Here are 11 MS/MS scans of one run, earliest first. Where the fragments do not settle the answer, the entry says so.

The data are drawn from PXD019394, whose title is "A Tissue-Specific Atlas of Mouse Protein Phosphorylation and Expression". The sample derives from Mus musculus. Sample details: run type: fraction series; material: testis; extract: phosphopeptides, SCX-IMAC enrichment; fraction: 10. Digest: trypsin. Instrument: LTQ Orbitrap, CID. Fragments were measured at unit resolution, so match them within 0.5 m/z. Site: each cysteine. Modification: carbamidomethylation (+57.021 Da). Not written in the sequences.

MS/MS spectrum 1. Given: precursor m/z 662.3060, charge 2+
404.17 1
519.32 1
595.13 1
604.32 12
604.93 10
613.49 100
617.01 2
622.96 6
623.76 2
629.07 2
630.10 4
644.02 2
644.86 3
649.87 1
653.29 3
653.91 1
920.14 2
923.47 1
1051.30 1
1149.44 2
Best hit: [-17.0265]-QRS[+79.9663]IQEDTKR [0.90]
Fragment matches:
y3: 404.17
y4: 519.32
precursor-H3PO4 2+: 613.49
y5-H2O: 630.10
precursor-H2O 2+: 653.29
b8-H3PO4: 923.47
b9: 1149.44

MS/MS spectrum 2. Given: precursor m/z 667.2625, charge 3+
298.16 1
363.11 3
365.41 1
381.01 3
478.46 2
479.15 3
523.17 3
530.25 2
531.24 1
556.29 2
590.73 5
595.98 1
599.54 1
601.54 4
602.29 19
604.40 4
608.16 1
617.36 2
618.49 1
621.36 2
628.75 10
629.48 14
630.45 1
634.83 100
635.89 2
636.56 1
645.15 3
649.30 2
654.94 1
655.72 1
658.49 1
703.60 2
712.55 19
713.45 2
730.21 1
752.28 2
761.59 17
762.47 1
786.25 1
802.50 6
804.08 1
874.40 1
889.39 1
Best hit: HCT[+79.9663]PS[+79.9663]PDRSPELSSNR [0.90]
Fragment matches:
b3-H3PO4: 381.01
b3: 479.15
y9 2+: 523.17
b8 2+: 556.29
b9-H2O 2+: 590.73
y11 2+: 629.48
precursor-H3PO4 3+: 634.83
b5-H3PO4: 645.15
y13-H3PO4 2+ or b11 2+: 712.55
y13-H2O 2+: 752.28
y13 2+: 761.59
y7: 802.50

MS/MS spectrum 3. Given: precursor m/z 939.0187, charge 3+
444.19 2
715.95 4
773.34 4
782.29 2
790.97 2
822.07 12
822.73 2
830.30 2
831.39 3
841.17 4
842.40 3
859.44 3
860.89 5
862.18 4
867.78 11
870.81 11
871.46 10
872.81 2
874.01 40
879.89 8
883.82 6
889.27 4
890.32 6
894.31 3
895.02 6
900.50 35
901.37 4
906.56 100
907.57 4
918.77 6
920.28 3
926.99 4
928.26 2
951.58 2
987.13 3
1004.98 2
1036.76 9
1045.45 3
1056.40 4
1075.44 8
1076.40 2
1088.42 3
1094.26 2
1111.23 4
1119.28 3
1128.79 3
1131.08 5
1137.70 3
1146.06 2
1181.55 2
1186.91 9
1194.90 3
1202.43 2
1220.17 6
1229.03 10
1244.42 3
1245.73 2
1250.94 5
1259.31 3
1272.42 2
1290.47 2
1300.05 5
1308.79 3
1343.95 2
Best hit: AQEDGQDSEDGPRGGS[+79.9663]SEELHDS[+79.9663]PR [0.50]; alternatively AQEDGQDSEDGPRGGSS[+79.9663]EELHDS[+79.9663]PR [0.45]
Fragment matches (best match):
b4: 444.19
y12 2+: 715.95
y15-H3PO4 2+: 822.07
b8: 831.39
y15 2+: 870.81
precursor-H3PO4 3+: 906.56
y18 2+: 1036.76
b10: 1075.44
b10 isotope: 1076.40
y21-H3PO4 2+: 1137.70
y21 2+: 1186.91

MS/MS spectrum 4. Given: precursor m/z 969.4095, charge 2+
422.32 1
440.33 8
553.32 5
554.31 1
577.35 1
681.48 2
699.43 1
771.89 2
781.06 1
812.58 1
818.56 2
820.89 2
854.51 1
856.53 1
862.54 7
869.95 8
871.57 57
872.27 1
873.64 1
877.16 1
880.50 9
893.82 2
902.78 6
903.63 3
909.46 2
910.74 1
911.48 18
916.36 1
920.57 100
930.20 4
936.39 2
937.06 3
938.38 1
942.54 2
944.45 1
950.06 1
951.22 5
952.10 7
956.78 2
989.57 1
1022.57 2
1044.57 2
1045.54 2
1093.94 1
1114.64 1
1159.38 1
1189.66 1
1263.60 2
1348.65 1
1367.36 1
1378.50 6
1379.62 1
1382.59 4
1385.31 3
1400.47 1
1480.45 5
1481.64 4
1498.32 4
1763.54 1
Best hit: AQS[+79.9663]GTDSS[+79.9663]PEHKIPAPR [0.40]; alternatively AQSGTDS[+79.9663]S[+79.9663]PEHKIPAPR [0.20]; alternatively AQS[+79.9663]GTDS[+79.9663]SPEHKIPAPR [0.10]; alternatively AQSGT[+79.9663]DSS[+79.9663]PEHKIPAPR [0.10]
Fragment matches (best match):
y4: 440.33
y5: 553.32
y5 isotope: 554.31
y7: 818.56
y15 2+: 869.95
precursor-H3PO4 2+: 920.57
b10-H3PO4: 1022.57
y9: 1044.57
y9 isotope: 1045.54
b11-H3PO4: 1159.38
b12: 1385.31
b13-H3PO4: 1400.47
b13-H2O: 1480.45
b13: 1498.32

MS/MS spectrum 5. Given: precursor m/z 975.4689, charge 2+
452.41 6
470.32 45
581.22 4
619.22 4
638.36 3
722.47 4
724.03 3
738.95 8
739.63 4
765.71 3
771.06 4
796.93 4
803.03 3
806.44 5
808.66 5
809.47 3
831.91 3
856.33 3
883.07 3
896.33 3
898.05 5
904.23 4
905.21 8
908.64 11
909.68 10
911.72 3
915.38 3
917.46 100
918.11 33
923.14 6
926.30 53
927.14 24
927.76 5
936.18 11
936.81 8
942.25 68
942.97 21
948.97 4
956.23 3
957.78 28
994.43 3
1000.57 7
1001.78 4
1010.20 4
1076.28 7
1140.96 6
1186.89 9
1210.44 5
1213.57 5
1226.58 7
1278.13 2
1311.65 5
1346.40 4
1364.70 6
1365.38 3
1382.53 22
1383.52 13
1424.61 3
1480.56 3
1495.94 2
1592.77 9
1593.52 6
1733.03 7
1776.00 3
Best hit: AKGTPALTSEAAQSS[+79.9663]PPTR [0.95]
Fragment matches:
y4-H2O: 452.41
y4: 470.32
y5-H2O: 619.22
b8-H2O: 722.47
y15 2+: 796.93
y9-H3PO4: 896.33
precursor-H3PO4 2+: 926.30
y9: 994.43
y11: 1210.44
y12-H3PO4: 1213.57
b13: 1226.58
y12: 1311.65
b15-H3PO4: 1382.53
b15-H3PO4 isotope: 1383.52
y13: 1424.61
b15: 1480.56
y15: 1592.77
b18: 1776.00

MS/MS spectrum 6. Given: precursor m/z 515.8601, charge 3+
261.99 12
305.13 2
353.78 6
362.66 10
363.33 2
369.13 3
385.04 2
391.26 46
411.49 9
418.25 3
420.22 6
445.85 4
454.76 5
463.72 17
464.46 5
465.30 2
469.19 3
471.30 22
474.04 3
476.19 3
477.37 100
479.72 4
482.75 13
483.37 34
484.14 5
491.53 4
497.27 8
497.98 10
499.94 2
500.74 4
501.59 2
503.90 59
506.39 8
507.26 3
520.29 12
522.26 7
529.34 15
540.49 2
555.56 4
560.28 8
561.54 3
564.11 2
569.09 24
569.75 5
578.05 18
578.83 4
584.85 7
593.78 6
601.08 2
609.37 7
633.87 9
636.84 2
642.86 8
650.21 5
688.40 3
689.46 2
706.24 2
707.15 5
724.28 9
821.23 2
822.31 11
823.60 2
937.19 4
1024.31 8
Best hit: RGYS[+79.9663]YDDSMESR [0.90]; alternatively RGY[+79.9663]SYDDSMESR [0.05]
Fragment matches (best match):
y2 or y4 2+: 261.99
y6 2+ or b6-H3PO4 2+: 362.66
y3: 391.26
b8-H3PO4 2+: 463.72
b7 2+: 469.19
precursor-H3PO4 3+: 483.37
b8-H2O 2+: 503.90
y4: 522.26
b9-H3PO4 2+: 529.34
b9 2+: 578.05
b10-H3PO4 2+: 593.78
b10-H2O 2+: 633.87
b10 2+: 642.86
y6-H2O: 706.24
y6: 724.28
b6: 822.31
b8: 1024.31

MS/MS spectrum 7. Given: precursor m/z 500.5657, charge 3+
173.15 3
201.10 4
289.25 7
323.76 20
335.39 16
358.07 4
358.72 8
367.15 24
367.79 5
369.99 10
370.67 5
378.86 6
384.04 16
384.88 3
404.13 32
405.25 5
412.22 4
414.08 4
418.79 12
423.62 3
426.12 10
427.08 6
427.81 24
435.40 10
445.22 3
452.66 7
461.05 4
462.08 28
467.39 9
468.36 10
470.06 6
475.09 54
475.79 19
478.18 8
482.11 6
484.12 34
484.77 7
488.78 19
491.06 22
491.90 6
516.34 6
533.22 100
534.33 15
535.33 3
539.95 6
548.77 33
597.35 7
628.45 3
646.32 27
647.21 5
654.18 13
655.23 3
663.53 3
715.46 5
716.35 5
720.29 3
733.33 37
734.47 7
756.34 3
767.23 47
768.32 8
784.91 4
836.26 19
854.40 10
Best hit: RSS[+79.9663]VSGISLEDNR [0.55]; alternatively RSSVS[+79.9663]GISLEDNR [0.30]; alternatively RS[+79.9663]SVSGISLEDNR [0.15]
Fragment matches (best match):
y2: 289.25
y5 2+: 323.76
b7-H3PO4 2+: 335.39
y6 2+: 367.15
b8-H3PO4 2+: 378.86
b7 2+: 384.04
y3: 404.13
y3 isotope: 405.25
b4-H3PO4: 412.22
b8-H2O 2+: 418.79
y7 2+: 423.62
b8 2+: 427.81
b9-H3PO4 2+: 435.40
b9 2+: 484.12
y4: 533.22
y4 isotope: 534.33
b10 2+: 548.77
y5: 646.32
y5 isotope: 647.21
b6: 654.18
b6 isotope: 655.23
y6: 733.33
y6 isotope: 734.47
b8-H3PO4: 756.34
b7: 767.23
b7 isotope: 768.32
b8: 854.40

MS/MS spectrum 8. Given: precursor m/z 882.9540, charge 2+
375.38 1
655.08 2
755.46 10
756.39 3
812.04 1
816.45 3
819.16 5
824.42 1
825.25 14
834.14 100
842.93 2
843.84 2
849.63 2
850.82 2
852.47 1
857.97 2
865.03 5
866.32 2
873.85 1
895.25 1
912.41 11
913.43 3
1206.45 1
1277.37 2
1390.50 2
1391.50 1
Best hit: RQGLAETSS[+79.9663]PVAISLR [0.75]; alternatively RQGLAETS[+79.9663]SPVAISLR [0.15]
Fragment matches (best match):
b6: 655.08
y7: 755.46
y8-H3PO4: 824.42
b8-H2O: 825.25
precursor-H3PO4 2+: 834.14
b9-H3PO4: 912.41
b9-H3PO4 isotope: 913.43
b11: 1206.45
b13: 1390.50
b13 isotope: 1391.50

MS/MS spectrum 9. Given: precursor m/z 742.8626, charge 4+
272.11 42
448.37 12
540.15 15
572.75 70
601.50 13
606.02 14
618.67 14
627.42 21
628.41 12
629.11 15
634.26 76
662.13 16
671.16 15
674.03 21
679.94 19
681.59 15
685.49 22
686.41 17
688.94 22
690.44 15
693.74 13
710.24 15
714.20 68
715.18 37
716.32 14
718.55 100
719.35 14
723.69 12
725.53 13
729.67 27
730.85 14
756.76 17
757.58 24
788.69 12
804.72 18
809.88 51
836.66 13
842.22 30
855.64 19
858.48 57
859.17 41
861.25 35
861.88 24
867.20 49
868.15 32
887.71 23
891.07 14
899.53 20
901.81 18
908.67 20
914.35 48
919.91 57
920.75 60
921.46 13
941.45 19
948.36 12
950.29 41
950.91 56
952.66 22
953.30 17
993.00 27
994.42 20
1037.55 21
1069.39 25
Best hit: LPSFISLHSSPSPGGQTETGPQAPRS[+79.9663]PR [0.55]; alternatively LPSFISLHSSPSPGGQT[+79.9663]ETGPQAPRSPR [0.25]; alternatively LPSFISLHSSPSPGGQTET[+79.9663]GPQAPRSPR [0.10]
Fragment matches (best match):
y2: 272.11
b8 2+: 448.37
y16 3+: 572.75
b12 2+ or b6-H2O: 627.42
y18 3+: 634.26
y12 2+: 688.94
precursor-H3PO4 4+: 718.55
y23 3+: 804.72
y15 2+: 809.88
y24 3+: 842.22
y16 2+: 858.48
y17 2+ or y18-H3PO4 2+: 901.81
y18 2+: 950.91
y27 3+: 952.66
y19 2+: 994.42
y20 2+: 1037.55
b10: 1069.39

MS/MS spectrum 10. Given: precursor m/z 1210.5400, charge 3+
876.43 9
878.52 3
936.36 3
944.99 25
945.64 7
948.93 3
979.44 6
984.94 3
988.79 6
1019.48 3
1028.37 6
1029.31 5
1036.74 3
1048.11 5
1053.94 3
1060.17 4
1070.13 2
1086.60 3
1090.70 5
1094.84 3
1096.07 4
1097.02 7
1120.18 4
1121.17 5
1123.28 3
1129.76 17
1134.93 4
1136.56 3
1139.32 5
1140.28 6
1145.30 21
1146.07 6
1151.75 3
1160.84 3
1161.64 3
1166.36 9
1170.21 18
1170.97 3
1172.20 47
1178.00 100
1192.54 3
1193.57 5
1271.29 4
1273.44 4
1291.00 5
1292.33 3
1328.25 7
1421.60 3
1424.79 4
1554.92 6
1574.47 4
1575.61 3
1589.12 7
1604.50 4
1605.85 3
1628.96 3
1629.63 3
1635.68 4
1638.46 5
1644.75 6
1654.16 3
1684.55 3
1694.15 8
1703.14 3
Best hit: KPES[+79.9663]PYGHLSDAPDS[+79.9663]PRPVMTSEDSGLFSPIR [0.90]
Fragment matches:
y8: 876.43
y17 2+: 944.99
b17-H3PO4 2+: 948.93
y30-H2O 3+: 1129.76
y21 2+: 1170.21
precursor-H3PO4 3+: 1178.00
b11-H3PO4: 1193.57
y26 2+: 1424.79
y15: 1635.68

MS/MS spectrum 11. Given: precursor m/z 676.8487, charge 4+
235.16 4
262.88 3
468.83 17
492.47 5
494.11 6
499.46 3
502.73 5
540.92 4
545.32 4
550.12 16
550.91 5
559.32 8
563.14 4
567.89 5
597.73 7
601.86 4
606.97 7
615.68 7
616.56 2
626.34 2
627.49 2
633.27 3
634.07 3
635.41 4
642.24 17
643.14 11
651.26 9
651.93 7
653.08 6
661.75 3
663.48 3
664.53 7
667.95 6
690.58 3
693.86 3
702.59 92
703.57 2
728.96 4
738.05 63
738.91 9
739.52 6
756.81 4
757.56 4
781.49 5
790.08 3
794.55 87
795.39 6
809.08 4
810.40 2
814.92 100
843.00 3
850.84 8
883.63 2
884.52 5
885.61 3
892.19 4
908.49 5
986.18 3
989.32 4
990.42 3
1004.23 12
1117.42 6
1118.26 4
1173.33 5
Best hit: DFTKPQDGDIIAPLIT[+79.9663]PLKWNNK [0.99]
Fragment matches:
a2: 235.16
y11 3+: 468.83
b10 2+: 559.32
b12-H2O 2+: 642.24
b12 2+: 651.26
y11 2+: 702.59
y12 2+: 738.05
y13 2+: 794.55
y21 3+: 814.92
y14 2+: 850.84
y15 2+: 908.49
b9: 1004.23
b10: 1117.42
b10 isotope: 1118.26